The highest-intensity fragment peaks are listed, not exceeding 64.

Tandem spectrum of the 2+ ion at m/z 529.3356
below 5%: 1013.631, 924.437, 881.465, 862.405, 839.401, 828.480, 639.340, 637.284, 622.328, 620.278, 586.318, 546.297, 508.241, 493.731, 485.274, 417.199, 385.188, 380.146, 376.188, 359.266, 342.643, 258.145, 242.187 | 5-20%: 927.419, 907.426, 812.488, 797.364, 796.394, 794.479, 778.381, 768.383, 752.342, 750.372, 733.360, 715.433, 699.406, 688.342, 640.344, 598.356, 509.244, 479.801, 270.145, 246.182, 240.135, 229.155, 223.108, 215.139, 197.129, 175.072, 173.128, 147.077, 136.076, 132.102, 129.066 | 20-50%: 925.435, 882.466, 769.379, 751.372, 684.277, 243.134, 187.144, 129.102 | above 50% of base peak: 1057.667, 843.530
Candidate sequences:
1. TIKENIIKV	about even, 50%
2. TLKVQELKV	about even, 45%
Different peptides fit this precursor.
Peaks accounted for for the leading candidate: a2+ (187.144), b2-H2O+ (197.129), b2+ (215.139), y2-NH3+ (229.155), y2+ (246.182), y3+ (359.266), internal IKEN (485.274), b5+ (586.318), b6+ (699.406), y6+ (715.433), b7-H2O+ (794.479), b7+ (812.488), y7+ (843.530), prec+ (1057.667)
Probably mixed in: SSLEKSYEL, charge 2, m/z 528.27; its peaks: y1+ (132.102), b2+ (175.072), b4+ (417.199), y5+ (639.340), y6+ (768.383), y7+ (881.465), b8+ (924.437)

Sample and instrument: The material is from Homo sapiens. Sample details: material: primary tumor tissue (colon); clinical group: colorectal adenocarcinoma; extract: HLA class I peptides (W6/32 immunoprecipitation). Note that the peptides were measured with no protease digestion. Analysis was carried out on Orbitrap Ascend.